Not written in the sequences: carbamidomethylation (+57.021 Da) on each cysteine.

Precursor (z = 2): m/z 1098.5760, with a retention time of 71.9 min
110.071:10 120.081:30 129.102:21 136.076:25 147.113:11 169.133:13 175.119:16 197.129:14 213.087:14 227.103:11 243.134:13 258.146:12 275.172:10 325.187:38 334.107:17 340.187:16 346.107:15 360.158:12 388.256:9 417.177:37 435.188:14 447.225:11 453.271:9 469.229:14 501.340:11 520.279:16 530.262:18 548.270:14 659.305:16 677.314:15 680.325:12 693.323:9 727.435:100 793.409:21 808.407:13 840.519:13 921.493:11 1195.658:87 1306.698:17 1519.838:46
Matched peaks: 147.113 y1 +K, 275.172 y2 +Q, 388.256 y3 +I, 501.340 y4 +L, 727.435 y6 +PE, 840.519 y7 +I, 1195.658 y10 +PEE, 1519.838 y13 +PVQ, 435.188 b4, 548.270 b5 +L, 677.314 b6 +E, 129.102 y1-H2O, 258.146 y2-NH3, 1306.698 y11-NH3, 213.087 b2-H2O, 360.158 b3-H2O, 417.177 b4-H2O, 530.262 b5-H2O, 659.305 b6-H2O, 520.279 a5, 169.133 internal-PV-CO, 197.129 internal-PV, 227.103 internal-EP, 243.134 internal-LE, 325.187 internal-PVQ, 340.187 internal-LEP, 447.225 internal-FGLE, 453.271 internal-IPEL, 469.229 internal-PEEI, 680.325 internal-PVQPEE, 120.081 imm. F
Candidates, best first:
1. ETFGLEPVQPEEIPELIQK (confident, 99%)
Mods: none
Precursor mass error: +0.6 ppm
Backbone bonds with an ion: 10 of 18
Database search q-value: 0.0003
Observed mass: 2195.137 Da
Residues the ladder does not order: E1-G4, P7-Q9, P10-E12, P14-E15

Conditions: enzyme=trypsin. Recorded with HCD fragmentation (instrument: Orbitrap Exploris 480).